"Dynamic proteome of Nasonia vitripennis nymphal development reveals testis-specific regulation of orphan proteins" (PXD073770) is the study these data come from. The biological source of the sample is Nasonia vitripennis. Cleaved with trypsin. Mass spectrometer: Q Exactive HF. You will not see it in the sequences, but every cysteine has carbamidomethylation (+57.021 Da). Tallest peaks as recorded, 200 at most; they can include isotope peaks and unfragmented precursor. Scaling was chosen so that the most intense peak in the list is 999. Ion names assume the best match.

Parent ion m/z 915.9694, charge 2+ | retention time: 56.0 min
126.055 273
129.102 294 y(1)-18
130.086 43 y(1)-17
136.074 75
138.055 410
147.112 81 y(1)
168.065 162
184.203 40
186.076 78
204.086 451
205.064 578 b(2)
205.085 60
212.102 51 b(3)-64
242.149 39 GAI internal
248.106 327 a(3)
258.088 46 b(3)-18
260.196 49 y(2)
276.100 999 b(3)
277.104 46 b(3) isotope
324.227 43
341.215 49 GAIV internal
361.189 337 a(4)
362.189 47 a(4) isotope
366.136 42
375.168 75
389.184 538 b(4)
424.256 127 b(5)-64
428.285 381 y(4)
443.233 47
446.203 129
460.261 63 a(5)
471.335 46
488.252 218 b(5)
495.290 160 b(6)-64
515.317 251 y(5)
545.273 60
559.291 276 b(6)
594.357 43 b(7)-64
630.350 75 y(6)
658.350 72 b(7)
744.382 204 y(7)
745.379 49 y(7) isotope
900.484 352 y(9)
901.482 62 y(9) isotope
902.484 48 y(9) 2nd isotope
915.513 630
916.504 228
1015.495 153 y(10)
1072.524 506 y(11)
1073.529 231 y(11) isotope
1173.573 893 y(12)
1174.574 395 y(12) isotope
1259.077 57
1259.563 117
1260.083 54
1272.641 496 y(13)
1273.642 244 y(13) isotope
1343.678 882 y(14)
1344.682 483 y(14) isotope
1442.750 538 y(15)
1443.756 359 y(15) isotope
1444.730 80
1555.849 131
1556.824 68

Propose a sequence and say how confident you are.
M[Oxidation]GAIVAVTGDGVNDSPALK, probability 0.99

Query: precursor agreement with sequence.
The calculated m/z comes out at 915.9669, for an error of +2.7 ppm.

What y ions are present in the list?
y1, y2, y4, y5, y6, y7, y9, y10, y11, y12, y13, y14 and y15.